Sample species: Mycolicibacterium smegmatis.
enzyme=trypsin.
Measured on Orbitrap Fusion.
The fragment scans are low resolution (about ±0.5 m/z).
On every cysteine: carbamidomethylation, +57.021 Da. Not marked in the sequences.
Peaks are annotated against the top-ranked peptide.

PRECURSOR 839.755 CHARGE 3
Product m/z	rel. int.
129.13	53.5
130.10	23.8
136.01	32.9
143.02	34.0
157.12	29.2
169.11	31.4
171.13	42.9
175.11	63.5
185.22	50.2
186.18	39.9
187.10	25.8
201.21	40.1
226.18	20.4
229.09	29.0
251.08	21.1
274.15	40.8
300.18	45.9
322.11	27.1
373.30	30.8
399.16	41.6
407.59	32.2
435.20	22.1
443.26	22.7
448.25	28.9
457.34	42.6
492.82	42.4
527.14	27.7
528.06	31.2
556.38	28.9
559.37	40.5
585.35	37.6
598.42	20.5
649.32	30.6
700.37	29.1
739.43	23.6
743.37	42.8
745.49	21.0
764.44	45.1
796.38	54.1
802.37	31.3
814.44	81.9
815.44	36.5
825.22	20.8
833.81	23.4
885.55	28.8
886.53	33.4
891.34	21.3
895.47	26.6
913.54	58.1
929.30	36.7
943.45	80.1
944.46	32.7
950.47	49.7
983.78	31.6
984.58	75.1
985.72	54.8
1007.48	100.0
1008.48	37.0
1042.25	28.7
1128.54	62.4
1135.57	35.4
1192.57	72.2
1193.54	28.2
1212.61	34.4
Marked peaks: 175.11 is y_1 +R; 274.15 is y_2 +V; 373.30 is y_3 +V; 649.32 is y_5 +M(ox)E; 764.44 is y_6 +D; 950.47 is y_8 +GE; 1007.48 is y_9 +G; 1135.57 is y_10 +Q; 1192.57 is y_11 +G; 743.37 is b_7; 814.44 is b_8 +A; 913.54 is b_9 +V; 457.34 is b_9^2; 984.58 is b_10 +A; 492.82 is b_10^2; 1212.61 is b_12 +ID; 157.12 is y_1-H2O; 895.47 is b_9-H2O; 885.55 is a_9; 833.81 is prec-H2O^3; 815.44 is b_8 M+1; 985.72 is b_10 M+1; 1193.54 is y_11 M+1
Likeliest peptide: ETGKEVVAVAIDLGQGGEDM(ox)EVVR
Confidence in the match: almost certain, 99%
Modified residues: oxidation on M20
Chemical formula: C105H177N29O40S
Theoretical neutral mass: 2516.2428 Da
Cleavages seen: 14 of 23
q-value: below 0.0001
Organism: Mycolicibacterium smegmatis